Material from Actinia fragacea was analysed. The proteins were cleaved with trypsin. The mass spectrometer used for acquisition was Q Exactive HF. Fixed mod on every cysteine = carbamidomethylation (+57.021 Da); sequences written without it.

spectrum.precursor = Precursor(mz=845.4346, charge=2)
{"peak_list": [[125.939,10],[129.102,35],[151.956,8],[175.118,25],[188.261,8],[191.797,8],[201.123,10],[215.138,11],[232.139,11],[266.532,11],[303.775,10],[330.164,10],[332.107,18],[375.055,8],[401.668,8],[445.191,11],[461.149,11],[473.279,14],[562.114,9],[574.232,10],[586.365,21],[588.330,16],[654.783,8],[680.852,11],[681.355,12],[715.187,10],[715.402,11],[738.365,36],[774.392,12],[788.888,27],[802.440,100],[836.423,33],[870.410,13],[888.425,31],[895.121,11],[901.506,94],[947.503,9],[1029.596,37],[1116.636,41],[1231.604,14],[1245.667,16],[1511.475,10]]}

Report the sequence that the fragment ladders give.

For precursor m/z 845.4346 and charge 2+: neutral mass 1688.855 Da.

y series, read from the C-terminus, beginning at water plus a proton (19.018):
y1 175.118: +156.100 = R
y(n) 473.279: +298.161 = a gap of unknown composition
y(n) 586.365: +113.086 = L/I
y(n) 715.402: +129.037 = E
y(n) 802.440: +87.038 = S
y(n) 901.506: +99.066 = V
y(n) 1029.596: +128.090 = K
y(n) 1116.636: +87.040 = S
y(n) 1245.667: +129.031 = E
Last y -> MH+ (whole peptide): 444.19 = a gap of unknown composition

From the N-terminus, the b series, with one proton (1.007) as its origin:
b2 215.138: +214.131 = perhaps L/I + T (order unknown)
b3 330.164: +115.026 = D
b4 445.191: +115.027 = D
b5 574.232: +129.041 = E
b(n) 888.425: +314.193 = perhaps K + W (order unknown)

Putting the steps together: [214.131]DDESKVSEL[298.161]R. This is not a full sequence. L stands for leucine or isoleucine, which have the same mass.

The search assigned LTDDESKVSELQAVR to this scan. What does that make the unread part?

214.131: LT, 214.132 by calculation
298.161: QAV, 298.164 by calculation
The whole peptide comes to 1688.858 Da, against 1688.855 measured.

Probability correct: 99%
Annotated peaks: 175.118 (y1), 215.138 (b2), 330.164 (b3), 332.107 (TDD internal), 445.191 (b4), 461.149 (TDDE internal), 473.279 (y4), 574.232 (b5), 586.365 (y5), 680.852 (y12^2), 681.355 (y12^2 iso1), 715.402 (y6), 738.365 (y13^2), 788.888 (y14^2), 802.440 (y7), 836.423 (precursor-H2O^2), 870.410 (b8-H2O), 888.425 (b8), 901.506 (y8), 1029.596 (y9), 1116.636 (y10), 1245.667 (y11)